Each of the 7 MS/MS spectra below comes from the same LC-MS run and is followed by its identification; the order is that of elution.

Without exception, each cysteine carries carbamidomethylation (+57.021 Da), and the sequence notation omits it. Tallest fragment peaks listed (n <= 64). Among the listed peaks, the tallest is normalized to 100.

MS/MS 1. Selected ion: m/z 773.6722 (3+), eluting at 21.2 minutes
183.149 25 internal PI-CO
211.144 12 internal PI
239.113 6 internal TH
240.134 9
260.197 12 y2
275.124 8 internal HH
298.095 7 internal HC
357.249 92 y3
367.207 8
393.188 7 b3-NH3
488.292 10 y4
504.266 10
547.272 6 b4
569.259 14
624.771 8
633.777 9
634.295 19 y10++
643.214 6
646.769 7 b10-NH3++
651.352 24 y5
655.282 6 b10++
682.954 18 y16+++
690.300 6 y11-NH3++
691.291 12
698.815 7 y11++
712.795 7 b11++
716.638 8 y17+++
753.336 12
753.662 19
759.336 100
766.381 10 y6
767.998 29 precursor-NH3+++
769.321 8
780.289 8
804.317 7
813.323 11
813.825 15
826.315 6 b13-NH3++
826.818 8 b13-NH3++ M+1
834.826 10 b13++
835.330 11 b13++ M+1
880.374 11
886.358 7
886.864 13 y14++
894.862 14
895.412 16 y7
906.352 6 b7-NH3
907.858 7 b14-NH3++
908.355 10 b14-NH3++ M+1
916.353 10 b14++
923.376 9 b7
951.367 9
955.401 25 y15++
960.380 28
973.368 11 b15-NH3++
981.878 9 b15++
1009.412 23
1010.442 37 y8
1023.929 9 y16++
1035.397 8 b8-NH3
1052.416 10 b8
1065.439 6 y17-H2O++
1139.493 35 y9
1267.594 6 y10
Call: [+43.0058]-KTHHCSEEKEDEDYMPIK (99%)
Mass error: +0.2 ppm

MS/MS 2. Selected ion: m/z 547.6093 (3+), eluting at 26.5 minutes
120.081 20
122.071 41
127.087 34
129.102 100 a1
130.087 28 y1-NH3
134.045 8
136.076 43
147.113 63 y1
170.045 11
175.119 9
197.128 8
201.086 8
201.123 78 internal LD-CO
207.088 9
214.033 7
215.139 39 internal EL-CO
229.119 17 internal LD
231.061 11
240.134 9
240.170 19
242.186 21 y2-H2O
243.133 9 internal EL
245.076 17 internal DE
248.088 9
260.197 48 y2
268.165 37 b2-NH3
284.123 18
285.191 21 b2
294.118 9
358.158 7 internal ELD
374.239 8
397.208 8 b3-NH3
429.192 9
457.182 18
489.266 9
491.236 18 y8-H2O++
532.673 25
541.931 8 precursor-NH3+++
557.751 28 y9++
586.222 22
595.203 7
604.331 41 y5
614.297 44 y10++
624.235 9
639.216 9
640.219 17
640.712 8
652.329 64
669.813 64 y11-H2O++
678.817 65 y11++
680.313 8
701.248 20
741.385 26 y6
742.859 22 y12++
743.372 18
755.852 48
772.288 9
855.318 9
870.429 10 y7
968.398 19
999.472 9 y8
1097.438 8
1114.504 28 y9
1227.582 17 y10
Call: [+43.0058]-LKELDEEHSQELK (99%)
Mass error: +0.5 ppm

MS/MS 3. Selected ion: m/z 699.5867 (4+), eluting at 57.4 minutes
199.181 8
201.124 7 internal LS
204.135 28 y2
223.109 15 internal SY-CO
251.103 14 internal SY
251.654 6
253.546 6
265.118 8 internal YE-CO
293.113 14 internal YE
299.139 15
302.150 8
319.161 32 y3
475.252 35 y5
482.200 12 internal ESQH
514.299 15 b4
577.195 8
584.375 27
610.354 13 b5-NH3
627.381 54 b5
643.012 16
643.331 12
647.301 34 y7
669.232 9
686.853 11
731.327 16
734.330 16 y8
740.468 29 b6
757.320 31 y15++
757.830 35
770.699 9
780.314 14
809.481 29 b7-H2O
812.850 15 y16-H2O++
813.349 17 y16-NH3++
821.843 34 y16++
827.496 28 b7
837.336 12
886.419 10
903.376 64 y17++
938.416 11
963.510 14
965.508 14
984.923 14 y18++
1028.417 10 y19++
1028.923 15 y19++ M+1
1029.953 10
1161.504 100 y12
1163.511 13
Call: [+43.0058]-KDKVLLSYYESQHPSNESGDGVDGK (99%)
Mass error: +4.7 ppm

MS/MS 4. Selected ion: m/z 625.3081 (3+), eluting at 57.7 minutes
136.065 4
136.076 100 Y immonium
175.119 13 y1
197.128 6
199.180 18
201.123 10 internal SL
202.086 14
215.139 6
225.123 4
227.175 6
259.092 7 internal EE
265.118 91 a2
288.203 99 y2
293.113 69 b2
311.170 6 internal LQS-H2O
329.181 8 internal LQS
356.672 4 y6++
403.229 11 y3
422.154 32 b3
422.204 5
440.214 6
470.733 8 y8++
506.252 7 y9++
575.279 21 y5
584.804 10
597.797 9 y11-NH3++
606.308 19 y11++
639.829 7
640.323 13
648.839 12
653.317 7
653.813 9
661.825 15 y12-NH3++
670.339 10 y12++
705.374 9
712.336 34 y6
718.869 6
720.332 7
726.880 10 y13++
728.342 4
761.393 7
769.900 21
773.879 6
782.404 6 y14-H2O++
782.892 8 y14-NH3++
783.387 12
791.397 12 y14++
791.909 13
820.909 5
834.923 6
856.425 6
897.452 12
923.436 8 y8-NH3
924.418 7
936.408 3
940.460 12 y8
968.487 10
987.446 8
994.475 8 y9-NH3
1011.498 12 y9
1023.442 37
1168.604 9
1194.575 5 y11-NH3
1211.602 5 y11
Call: YEELQSLAGK[+43.0058]HGDDLR (99%)
Mass error: +3.1 ppm

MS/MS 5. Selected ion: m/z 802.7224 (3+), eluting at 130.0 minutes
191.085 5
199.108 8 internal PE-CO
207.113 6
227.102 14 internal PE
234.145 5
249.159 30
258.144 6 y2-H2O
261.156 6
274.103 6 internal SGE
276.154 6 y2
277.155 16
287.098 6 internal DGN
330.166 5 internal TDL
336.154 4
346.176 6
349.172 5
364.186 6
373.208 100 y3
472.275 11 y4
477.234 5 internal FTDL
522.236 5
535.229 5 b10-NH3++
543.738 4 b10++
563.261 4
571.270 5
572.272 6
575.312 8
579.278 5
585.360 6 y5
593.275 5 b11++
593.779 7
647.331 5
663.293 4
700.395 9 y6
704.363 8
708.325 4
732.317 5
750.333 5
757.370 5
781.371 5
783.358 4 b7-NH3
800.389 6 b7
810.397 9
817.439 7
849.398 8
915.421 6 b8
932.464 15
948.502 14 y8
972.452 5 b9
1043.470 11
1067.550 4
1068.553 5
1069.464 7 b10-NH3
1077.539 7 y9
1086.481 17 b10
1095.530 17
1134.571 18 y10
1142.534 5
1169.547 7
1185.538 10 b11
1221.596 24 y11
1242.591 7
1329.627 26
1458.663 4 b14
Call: [+43.0058]-GGKFHMVDGNVSGEFTDLVPEK (99%)
Mass error: +5.5 ppm

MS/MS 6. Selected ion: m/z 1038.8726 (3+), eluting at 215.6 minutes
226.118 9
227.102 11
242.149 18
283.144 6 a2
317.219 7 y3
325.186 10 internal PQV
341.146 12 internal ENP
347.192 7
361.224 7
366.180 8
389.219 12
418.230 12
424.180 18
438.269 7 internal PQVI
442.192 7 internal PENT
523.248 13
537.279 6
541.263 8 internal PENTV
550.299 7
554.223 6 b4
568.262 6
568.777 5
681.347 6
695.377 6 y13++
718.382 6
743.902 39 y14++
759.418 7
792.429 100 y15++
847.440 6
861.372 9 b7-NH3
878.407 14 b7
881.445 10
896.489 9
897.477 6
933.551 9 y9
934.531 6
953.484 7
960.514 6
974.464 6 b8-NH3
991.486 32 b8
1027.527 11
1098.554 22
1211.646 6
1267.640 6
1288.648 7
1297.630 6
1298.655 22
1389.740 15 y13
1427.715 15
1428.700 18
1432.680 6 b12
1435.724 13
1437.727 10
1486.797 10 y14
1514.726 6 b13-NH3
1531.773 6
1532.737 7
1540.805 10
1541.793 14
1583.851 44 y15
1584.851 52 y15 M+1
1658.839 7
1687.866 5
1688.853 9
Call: YFENPQVIPENTVPPPEMVGMITTIAVK (90%)
Mass error: +4.6 ppm

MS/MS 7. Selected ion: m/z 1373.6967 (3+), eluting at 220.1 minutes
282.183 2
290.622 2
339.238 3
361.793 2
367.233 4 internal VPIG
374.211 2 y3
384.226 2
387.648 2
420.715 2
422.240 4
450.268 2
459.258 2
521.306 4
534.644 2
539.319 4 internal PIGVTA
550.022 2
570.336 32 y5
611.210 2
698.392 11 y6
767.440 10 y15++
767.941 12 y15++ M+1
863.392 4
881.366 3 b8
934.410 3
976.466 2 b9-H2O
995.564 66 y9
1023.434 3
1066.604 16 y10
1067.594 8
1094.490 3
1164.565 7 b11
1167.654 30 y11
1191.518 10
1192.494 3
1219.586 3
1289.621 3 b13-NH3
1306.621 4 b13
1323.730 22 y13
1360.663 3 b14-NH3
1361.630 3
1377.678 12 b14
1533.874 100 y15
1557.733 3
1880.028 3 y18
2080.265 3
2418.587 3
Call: GMSLQSNYLGLAAAPAIMSYAECSVPIGVTAPSLQPVQAR (90%)
Mass error: +1.1 ppm

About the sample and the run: organism=Homo sapiens. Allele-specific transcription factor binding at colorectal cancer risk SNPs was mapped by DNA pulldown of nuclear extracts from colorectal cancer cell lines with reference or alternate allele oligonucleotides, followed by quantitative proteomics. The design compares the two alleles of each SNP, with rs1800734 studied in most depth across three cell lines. Sample conditions: strain: LoVo. Digestion protease: trypsin. Fragment ions were generated by HCD.